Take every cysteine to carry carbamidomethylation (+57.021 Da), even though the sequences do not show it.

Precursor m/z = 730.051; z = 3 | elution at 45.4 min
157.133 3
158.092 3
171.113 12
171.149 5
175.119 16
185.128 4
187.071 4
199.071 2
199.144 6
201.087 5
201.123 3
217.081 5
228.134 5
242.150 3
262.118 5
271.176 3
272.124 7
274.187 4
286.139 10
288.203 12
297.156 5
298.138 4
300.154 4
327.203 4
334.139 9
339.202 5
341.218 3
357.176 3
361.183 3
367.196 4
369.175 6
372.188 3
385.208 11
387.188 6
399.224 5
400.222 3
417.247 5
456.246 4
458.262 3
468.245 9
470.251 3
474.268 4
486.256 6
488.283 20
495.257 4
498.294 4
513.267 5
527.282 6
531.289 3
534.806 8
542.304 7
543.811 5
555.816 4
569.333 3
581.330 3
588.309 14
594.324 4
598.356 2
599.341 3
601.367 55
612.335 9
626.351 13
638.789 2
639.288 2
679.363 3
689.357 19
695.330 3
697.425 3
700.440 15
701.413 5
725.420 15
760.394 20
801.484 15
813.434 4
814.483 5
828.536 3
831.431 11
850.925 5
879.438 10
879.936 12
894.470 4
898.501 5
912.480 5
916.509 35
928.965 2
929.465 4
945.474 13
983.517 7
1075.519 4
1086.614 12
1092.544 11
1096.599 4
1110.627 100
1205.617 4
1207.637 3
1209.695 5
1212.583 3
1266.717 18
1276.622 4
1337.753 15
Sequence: EAAIQVSNVAIFNAATGK(+42.01)ADR
Confidence in the match: 0.90
Modified residues: acetylation on K18 | Explained intensity: 25% | Bond coverage: 16 of 20 | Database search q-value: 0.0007 | Residues the ladder does not order: E1-A2, S7-V9, A19-D20
Peaks accounted for:
- y1-NH3, 158.092
- y1, 175.119
- b2, 201.087
- b3, 272.124
- int IQV, 341.218
- int K(+42.01)AD, 357.176
- y3, 361.183
- b4-H2O, 367.196
- y7-NH3++, 372.188
- b4, 385.208
- int VSNV, 400.222
- b5-H2O, 495.257
- b5, 513.267
- y4, 531.289
- y5, 588.309
- b6-H2O, 594.324
- b6, 612.335
- y13-H2O++, 679.363
- y6, 689.357
- y7, 760.394
- y8, 831.431
- b9-H2O, 894.470
- b9, 912.480
- y9, 945.474
- b10, 983.517
- y10-NH3, 1075.519
- y10, 1092.544
- b11, 1096.599
- y11, 1205.617

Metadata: Digestion of the proteins employed trypsin. Spectra were acquired by HCD fragmentation.